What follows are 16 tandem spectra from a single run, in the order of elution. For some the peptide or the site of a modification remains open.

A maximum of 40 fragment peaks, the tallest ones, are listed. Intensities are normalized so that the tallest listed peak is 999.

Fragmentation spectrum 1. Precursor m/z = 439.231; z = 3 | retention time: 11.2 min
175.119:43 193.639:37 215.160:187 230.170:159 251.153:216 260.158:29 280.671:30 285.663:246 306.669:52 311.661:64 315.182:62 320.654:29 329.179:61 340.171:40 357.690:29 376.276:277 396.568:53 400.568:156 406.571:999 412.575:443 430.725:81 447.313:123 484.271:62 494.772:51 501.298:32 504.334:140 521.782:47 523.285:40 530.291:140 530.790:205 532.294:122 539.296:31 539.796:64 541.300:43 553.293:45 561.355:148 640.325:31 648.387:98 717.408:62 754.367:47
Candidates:
1. [+229.1629]-RDS[+79.9663]SGGAK[+229.1629] (98%)
Share of listed intensity explained: 56%
Annotated peaks: 376.276 y1; 447.313 y2; 504.334 y3; 561.355 y4; 648.387 y5; 193.639 b1^2; 501.298 b2; 251.153 b2^2; 717.408 y6-H3PO4; 484.271 b2-NH3; 285.663 b3-H3PO4^2; 329.179 b4-H3PO4^2; 357.690 b5-H3PO4^2; 406.571 parent-H3PO4^3; 230.170 whole tag

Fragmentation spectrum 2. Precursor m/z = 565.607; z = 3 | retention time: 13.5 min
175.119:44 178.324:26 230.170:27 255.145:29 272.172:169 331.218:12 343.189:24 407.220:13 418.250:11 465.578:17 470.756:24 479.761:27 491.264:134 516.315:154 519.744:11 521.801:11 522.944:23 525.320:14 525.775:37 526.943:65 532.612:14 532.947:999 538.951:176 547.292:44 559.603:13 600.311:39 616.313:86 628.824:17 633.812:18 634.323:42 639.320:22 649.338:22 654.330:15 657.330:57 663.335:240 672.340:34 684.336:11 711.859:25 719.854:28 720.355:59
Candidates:
1. [+229.1629]-TSES[+79.9663]PARGPSGSPR (98%)
Share of listed intensity explained: 73%
Annotated peaks: 175.119 y1; 272.172 y2; 600.311 y6; 657.330 y7; 407.220 y8^2; 491.264 y10^2; 331.218 b1; 418.250 b2; 547.292 b3; 519.744 b7^2; 255.145 y2-NH3; 639.320 y7-H2O; 525.775 y11-H3PO4^2; 633.812 y13-H3PO4^2; 616.313 b4-H3PO4; 470.756 b7-H3PO4^2; 663.335 b12-H3PO4^2; 711.859 b13-H3PO4^2; 532.947 parent-H3PO4^3; 559.603 parent-H2O^3; 230.170 whole tag

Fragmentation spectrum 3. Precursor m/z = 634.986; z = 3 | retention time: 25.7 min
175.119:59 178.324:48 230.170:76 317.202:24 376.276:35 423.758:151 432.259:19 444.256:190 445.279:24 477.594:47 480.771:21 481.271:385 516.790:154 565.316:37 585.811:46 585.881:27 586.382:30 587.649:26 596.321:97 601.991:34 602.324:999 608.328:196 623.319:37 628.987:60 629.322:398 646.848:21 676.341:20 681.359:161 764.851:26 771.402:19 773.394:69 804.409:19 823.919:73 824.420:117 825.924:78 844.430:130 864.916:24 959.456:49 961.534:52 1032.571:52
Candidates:
1. [+229.1629]-K[+229.1629]GSDDAPYS[+79.9663]PTAR (99%)
Share of listed intensity explained: 64%
Annotated peaks: 175.119 y1; 444.256 y4; 423.758 b4^2; 961.534 b5; 481.271 b5^2; 1032.571 b6; 516.790 b6^2; 565.316 b7^2; 646.848 b8^2; 864.916 b12^2; 676.341 y6-H3PO4; 773.394 y7-H3PO4; 844.430 y8-H3PO4; 959.456 y9-H3PO4; 681.359 b9-H3PO4^2; 602.324 parent-H3PO4^3; 230.170 whole tag

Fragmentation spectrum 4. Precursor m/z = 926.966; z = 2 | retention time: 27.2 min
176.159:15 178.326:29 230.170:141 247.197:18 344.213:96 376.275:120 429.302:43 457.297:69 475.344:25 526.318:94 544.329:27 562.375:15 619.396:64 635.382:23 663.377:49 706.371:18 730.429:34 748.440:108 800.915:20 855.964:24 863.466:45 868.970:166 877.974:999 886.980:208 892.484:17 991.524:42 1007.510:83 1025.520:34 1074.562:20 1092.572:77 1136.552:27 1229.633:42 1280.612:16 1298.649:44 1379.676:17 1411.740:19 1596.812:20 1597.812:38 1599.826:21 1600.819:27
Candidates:
1. [+229.1629]-NLS[+79.9663]HTQDEGSVK[+229.1629] (98%)
Share of listed intensity explained: 78%
Annotated peaks: 376.275 y1; 475.344 y2; 562.375 y3; 619.396 y4; 748.440 y5; 863.466 y6; 991.524 y7; 1092.572 y8; 1229.633 y9; 344.213 b1; 457.297 b2; 730.429 y5-H2O; 1074.562 y8-H2O; 1298.649 y10-H3PO4; 1411.740 y11-H3PO4; 706.371 y11-H3PO4^2; 526.318 b3-H3PO4; 663.377 b4-H3PO4; 892.484 b6-H3PO4; 1007.510 b7-H3PO4; 1136.552 b8-H3PO4; 1280.612 b10-H3PO4; 1379.676 b11-H3PO4; 429.302 a2; 877.974 parent-H3PO4^2; 230.170 whole tag

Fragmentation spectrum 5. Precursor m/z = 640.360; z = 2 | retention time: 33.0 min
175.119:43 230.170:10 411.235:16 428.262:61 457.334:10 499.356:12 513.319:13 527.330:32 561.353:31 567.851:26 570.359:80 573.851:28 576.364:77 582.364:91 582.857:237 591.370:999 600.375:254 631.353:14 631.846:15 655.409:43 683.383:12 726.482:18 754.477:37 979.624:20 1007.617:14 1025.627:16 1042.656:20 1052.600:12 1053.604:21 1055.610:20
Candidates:
1. [+229.1629]-LRSS[+79.9663]VPGVR (55%)
2. [+229.1629]-LRS[+79.9663]SVPGVR (45%)
Positional isomers that this scan does not fully resolve.
Annotated peaks under the best match: 175.119 y1; 428.262 y4; 527.330 y5; 499.356 b2; 411.235 y4-NH3; 683.383 y7-H3PO4; 655.409 b4-H3PO4; 754.477 b5-H3PO4; 1007.617 b8-H3PO4; 591.370 parent-H3PO4^2; 631.353 parent-H2O^2; 631.846 parent-NH3^2; 230.170 whole tag

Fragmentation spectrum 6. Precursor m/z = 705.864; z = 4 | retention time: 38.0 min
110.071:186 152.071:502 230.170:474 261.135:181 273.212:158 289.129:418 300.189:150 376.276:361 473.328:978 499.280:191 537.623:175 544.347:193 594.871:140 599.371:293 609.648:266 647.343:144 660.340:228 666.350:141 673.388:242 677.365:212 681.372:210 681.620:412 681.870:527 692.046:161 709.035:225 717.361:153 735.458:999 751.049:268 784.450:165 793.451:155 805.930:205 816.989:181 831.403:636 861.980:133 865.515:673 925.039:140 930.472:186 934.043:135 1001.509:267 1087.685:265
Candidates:
1. [+229.1629]-LSDDGNVAHK[+229.1629]NSELGQGS[+79.9663]PK[+229.1629] (90%)
Share of listed intensity explained: 46%
Annotated peaks: 376.276 y1; 473.328 y2; 660.340 b4; 717.361 b5; 831.403 b6; 930.472 b7; 1001.509 b8; 499.280 b10^3; 599.371 y4-H3PO4; 300.189 y4-H3PO4^2; 784.450 y6-H3PO4; 681.372 parent-H3PO4^4; 110.071 imm H; 230.170 whole tag; 681.620 parent-H3PO4^4+i; 681.870 parent-H3PO4^4+2i

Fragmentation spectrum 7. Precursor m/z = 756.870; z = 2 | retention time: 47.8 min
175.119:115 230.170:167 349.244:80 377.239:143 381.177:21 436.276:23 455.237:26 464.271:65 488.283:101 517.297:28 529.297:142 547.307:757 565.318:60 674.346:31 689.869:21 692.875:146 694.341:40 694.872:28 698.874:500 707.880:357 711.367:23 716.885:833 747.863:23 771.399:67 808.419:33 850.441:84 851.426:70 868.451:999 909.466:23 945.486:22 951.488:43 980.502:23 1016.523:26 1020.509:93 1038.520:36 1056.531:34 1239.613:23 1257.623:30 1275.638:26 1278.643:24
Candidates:
1. [+229.1629]-FST[+79.9663]PPGEALER (99%)
Share of listed intensity explained: 59%
Annotated peaks: 175.119 y1; 488.283 y4; 674.346 y6; 771.399 y7; 868.451 y8; 377.239 b1; 464.271 b2; 850.441 y8-H2O; 851.426 y8-NH3; 951.488 y9-H3PO4; 1038.520 y10-H3PO4; 547.307 b3-H3PO4; 349.244 a1; 436.276 a2; 707.880 parent-H3PO4^2; 747.863 parent-H2O^2; 381.177 int(PPGE); 230.170 whole tag

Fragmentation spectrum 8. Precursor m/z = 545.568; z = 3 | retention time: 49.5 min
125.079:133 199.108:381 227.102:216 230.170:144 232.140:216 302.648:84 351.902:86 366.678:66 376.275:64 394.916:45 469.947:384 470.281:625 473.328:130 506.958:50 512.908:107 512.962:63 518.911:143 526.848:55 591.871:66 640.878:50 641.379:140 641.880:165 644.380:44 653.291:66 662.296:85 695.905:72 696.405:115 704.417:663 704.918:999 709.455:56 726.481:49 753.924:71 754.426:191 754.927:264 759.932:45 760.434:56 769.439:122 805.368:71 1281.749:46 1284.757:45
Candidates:
1. [+229.1629]-C[+45.9877]RS[+79.9663]QPC[+45.9877]VLDGR (90%)
Share of listed intensity explained: 12%
Annotated peaks: 232.140 y2; 805.368 y7; 302.648 b3-H3PO4^2; 366.678 b4-H3PO4^2; 653.291 b9-H3PO4^2; 512.908 parent-H3PO4^3; 230.170 whole tag

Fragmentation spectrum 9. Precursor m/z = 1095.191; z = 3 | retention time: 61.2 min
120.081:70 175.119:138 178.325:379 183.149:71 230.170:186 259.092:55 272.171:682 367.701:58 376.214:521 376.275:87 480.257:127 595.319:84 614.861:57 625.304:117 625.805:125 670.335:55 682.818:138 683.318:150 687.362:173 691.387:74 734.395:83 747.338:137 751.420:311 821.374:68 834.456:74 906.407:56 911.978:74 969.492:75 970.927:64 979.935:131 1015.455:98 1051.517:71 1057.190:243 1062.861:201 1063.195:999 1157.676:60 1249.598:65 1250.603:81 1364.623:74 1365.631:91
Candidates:
1. [+229.1629]-GREDVSNFDDEFTSEAPILT[+79.9663]PPREPR (90%)
Share of listed intensity explained: 59%
Annotated peaks: 175.119 y1; 272.171 y2; 751.420 y6; 376.214 y6^2; 687.362 b4; 1249.598 b9; 625.304 b9^2; 1364.623 b10; 682.818 b10^2; 747.338 b11^2; 734.395 y6-NH3; 367.701 y6-NH3^2; 834.456 y7-H3PO4; 1157.676 y10-H3PO4; 614.861 y11-H3PO4^2; 670.335 b4-NH3; 969.492 b7-H2O; 906.407 b14-NH3^2; 970.927 b15-NH3^2; 480.257 int(PPRE); 120.081 imm F; 230.170 whole tag; 625.805 b9^2+i; 683.318 b10^2+i; 1250.603 b9+i; 1365.631 b10+i

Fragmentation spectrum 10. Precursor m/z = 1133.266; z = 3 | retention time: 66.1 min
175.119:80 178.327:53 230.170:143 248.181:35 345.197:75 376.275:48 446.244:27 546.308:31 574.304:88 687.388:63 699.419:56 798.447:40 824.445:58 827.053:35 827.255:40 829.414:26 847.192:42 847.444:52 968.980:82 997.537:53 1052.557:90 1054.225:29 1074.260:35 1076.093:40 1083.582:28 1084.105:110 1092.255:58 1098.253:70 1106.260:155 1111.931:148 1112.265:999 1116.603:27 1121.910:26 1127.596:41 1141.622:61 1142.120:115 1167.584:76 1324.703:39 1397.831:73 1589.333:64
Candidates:
1. [+229.1629]-DTQLHLDDALRGQEDLK[+229.1629]EQLAM[+15.9949]VER (90%)
Share of listed intensity explained: 33%
Annotated peaks: 175.119 y1; 345.197 b1; 446.244 b2; 574.304 b3; 687.388 b4; 824.445 b5; 1052.557 b7; 1167.584 b8; 968.980 b15^2; 798.447 y7-CH4SO; 1397.831 y10-CH4SO; 546.308 a3; 1111.931 parent-CH4SO^3; 1127.596 parent-NH3^3; 230.170 whole tag

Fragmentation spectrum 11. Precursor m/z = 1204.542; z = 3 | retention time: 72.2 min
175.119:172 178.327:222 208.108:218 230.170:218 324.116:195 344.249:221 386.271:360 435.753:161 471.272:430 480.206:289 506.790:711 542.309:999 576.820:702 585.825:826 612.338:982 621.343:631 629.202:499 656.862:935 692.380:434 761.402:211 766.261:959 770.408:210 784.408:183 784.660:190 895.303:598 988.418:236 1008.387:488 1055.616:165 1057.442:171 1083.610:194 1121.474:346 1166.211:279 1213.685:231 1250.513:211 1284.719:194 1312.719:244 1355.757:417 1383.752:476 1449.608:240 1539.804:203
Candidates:
1. [+229.1629]-RPAASSAAAASAAASS[+79.9663]PAGGGGEAQELLEHC[+45.9877]GVC[+45.9877]R (95%)
Share of listed intensity explained: 86%
Annotated peaks: 175.119 y1; 324.116 y2; 480.206 y4; 629.202 y5; 766.261 y6; 895.303 y7; 1008.387 y8; 1121.474 y9; 1250.513 y10; 1449.608 y12; 386.271 b1; 435.753 b7^2; 471.272 b8^2; 506.790 b9^2; 1083.610 b10; 542.309 b10^2; 585.825 b11^2; 621.343 b12^2; 1312.719 b13; 656.862 b13^2; 1383.752 b14; 692.380 b14^2; 576.820 b11-H2O^2; 612.338 b12-H2O^2; 1539.804 b16-H3PO4; 770.408 b16-H3PO4^2; 1055.616 a10; 1284.719 a13; 1355.757 a14; 230.170 whole tag

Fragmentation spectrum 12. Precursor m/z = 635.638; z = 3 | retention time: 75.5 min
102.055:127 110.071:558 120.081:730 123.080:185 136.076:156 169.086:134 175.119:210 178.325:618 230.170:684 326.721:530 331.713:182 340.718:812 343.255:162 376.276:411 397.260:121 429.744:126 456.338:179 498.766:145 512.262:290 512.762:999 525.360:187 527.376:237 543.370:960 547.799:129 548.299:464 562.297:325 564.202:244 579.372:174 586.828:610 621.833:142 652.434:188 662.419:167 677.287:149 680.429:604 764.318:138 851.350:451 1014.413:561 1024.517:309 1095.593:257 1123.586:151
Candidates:
1. [+229.1629]-ILSHIYSSLGC[+45.9877]NS[+79.9663]R (99%)
Share of listed intensity explained: 49%
Annotated peaks: 175.119 y1; 343.255 b1; 456.338 b2; 543.370 b3; 680.429 b4; 340.718 b4^2; 397.260 b5^2; 564.202 y5-H3PO4; 677.287 y6-H3PO4; 764.318 y7-H3PO4; 851.350 y8-H3PO4; 1014.413 y9-H3PO4; 525.360 b3-H2O; 662.419 b4-H2O; 331.713 b4-H2O^2; 652.434 a4; 110.071 imm H; 136.076 imm Y; 230.170 whole tag

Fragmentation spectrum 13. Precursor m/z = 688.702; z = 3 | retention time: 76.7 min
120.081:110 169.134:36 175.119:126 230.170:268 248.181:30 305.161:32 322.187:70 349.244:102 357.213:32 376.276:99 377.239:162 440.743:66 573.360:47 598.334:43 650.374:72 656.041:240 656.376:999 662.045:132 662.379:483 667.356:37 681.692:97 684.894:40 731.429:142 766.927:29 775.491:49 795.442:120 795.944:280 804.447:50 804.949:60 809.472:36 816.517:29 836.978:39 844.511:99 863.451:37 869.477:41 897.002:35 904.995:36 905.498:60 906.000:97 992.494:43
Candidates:
1. [+229.1629]-FPVTGLIEGRS[+79.9663]YIFR (99%)
Share of listed intensity explained: 38%
Annotated peaks: 175.119 y1; 322.187 y2; 598.334 y4; 377.239 b1; 573.360 b3; 731.429 b5; 844.511 b6; 305.161 y2-NH3; 667.356 y5-H3PO4; 440.743 y7-H3PO4^2; 795.442 y14-H3PO4^2; 684.894 b11-H3PO4^2; 863.451 b13-NH3^2; 349.244 a1; 816.517 a6; 656.041 parent-H3PO4^3; 120.081 imm F; 230.170 whole tag

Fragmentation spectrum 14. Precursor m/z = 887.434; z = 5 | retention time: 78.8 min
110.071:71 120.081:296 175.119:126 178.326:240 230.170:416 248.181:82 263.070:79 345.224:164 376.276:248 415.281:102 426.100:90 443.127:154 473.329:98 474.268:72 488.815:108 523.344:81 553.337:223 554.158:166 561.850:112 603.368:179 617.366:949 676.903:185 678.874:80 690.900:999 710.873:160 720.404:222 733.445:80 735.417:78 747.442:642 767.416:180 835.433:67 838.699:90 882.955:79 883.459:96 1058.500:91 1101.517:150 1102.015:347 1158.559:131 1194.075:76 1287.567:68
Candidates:
1. [+229.1629]-K[+229.1629]IEFEQFLPM[+15.9949]M[+15.9949]QAISNNK[+229.1629]DQGGY[+79.9663]EDFVEGLR (80%)
2. [+229.1629]-K[+229.1629]IEFEQFLPM[+15.9949]M[+15.9949]QAIS[+79.9663]NNK[+229.1629]DQGGYEDFVEGLR (10%)
Positional isomers that this scan does not fully resolve.
Annotated peaks under the best match: 175.119 y1; 345.224 y3; 474.268 y4; 720.404 y6; 835.433 y7; 415.281 b3^2; 488.815 b4^2; 553.337 b5^2; 617.366 b6^2; 690.900 b7^2; 747.442 b8^2; 120.081 imm F; 230.170 whole tag

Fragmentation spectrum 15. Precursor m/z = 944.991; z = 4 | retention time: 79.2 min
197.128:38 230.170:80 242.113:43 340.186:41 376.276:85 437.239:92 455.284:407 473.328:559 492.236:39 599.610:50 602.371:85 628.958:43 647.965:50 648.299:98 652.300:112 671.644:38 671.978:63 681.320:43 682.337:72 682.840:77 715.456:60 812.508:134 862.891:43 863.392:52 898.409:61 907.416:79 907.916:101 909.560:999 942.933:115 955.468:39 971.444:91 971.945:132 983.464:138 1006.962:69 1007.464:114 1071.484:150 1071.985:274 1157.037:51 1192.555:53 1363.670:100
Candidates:
1. [+229.1629]-SSVC[+45.9877]PPHPLTS[+79.9663]PPSAAGAELGALTASIPPLEPK[+229.1629] (70%)
2. [+229.1629]-SSVC[+45.9877]PPHPLT[+79.9663]SPPSAAGAELGALTASIPPLEPK[+229.1629] (15%)
Positional isomers that this scan does not fully resolve.
Annotated peaks under the best match: 376.276 y1; 473.328 y2; 602.371 y3; 715.456 y4; 812.508 y5; 909.560 y6; 455.284 y6^2; 652.300 b4; 983.464 b7; 492.236 b7^2; 907.416 b15^2; 942.933 b16^2; 971.444 b17^2; 1006.962 b18^2; 1071.484 b19^2; 1363.670 b11-H3PO4; 682.337 b11-H3PO4^2; 862.891 b14-H2O^2; 898.409 b15-H2O^2; 955.468 a7; 340.186 int(PLE); 437.239 int(PPLE); 230.170 whole tag; 682.840 b11-H3PO4^2+i; 863.392 b14-H2O^2+i; 907.916 b15^2+i; 971.945 b17^2+i; 1007.464 b18^2+i; 1071.985 b19^2+i

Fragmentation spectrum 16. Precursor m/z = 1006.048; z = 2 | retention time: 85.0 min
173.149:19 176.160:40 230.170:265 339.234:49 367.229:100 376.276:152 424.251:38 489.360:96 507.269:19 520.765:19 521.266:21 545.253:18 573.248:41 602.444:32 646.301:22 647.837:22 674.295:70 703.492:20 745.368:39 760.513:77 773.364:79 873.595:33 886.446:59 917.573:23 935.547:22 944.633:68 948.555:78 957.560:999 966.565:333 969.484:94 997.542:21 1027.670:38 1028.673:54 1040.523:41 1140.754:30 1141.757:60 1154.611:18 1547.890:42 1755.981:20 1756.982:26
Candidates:
1. [+229.1629]-HGC[+45.9877]TVLT[+79.9663]ALGTILK[+229.1629] (99%)
Share of listed intensity explained: 46%
Annotated peaks: 376.276 y1; 489.360 y2; 602.444 y3; 703.492 y4; 760.513 y5; 873.595 y6; 944.633 y7; 367.229 b1; 424.251 b2; 573.248 b3; 674.295 b4; 773.364 b5; 886.446 b6; 1027.670 y8-H3PO4; 1140.754 y9-H3PO4; 969.484 b7-H3PO4; 1040.523 b8-H3PO4; 520.765 b8-H3PO4^2; 339.234 a1; 545.253 a3; 646.301 a4; 745.368 a5; 997.542 parent-NH3^2; 230.170 whole tag; 521.266 b8-H3PO4^2+i

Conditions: The origin of the sample is Mus musculus. Conditions of this sample: strain: C57BL/6J; material: quadriceps muscle; extract: TiO2 phosphopeptide enrichment (acetyl-lysine flow-through); sex: male; mixed groups: young, aged, aged + Corylin, pooled reference. Protease: trypsin. The mass spectrometer used for acquisition was Orbitrap Fusion Lumos.